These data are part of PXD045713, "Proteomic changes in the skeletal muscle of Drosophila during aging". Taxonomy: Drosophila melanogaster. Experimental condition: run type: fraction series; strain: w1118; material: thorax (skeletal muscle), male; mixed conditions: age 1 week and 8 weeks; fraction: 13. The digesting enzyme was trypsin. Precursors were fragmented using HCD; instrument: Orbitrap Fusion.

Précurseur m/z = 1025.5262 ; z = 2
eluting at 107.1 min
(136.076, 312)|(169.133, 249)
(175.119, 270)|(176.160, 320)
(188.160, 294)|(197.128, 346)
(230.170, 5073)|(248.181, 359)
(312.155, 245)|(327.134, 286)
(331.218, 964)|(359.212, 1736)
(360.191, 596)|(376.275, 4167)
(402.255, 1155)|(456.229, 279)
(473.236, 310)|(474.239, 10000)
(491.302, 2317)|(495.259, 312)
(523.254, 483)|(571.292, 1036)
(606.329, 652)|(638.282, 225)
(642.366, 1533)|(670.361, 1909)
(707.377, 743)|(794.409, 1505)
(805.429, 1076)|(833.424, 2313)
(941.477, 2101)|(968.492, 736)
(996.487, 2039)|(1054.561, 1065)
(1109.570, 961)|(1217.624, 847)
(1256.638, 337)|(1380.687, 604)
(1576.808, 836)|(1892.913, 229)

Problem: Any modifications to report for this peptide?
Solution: Yes, specifically a TMT 6/10/11-plex tag on the N-terminus and a TMT 6/10/11-plex tag on K13.

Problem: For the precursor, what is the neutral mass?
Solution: Neutral mass = 2 × (m/z − 1.00728) = 2049.038 Da.

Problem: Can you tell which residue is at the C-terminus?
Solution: Lysine (K)

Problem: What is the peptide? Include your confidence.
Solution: [TMT6plex]-EDPVYYIFSTDDK[TMT6plex]
Posterior probability: 0.99
Alternative assignments: none found

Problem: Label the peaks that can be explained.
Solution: y1 = 376.275, y2 = 491.302, y3 = 606.329, y4 = 707.377, y5 = 794.409, y6 = 941.477, y7 = 1054.561, y8 = 1217.624, y9 = 1380.687, y11 = 1576.808, b1 = 359.212, b2 = 474.239, b3 = 571.292, b4 = 670.361, b5 = 833.424, b6 = 996.487, b7 = 1109.570, b8 = 1256.638, b2-H2O = 456.229, a1 = 331.218, a4 = 642.366, a5 = 805.429, a6 = 968.492, internal PV-CO = 169.133, internal PV = 197.128, internal DPV = 312.155, internal YY = 327.134, internal PVY = 360.191, internal PVYY = 523.254, imm(Y) = 136.076, tag ion = 230.170

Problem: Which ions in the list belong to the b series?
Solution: b1, b2, b3, b4, b5, b6, b7 and b8.

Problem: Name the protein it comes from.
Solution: Acetylcholinesterase (Ace, P07140), residues 573 to 585.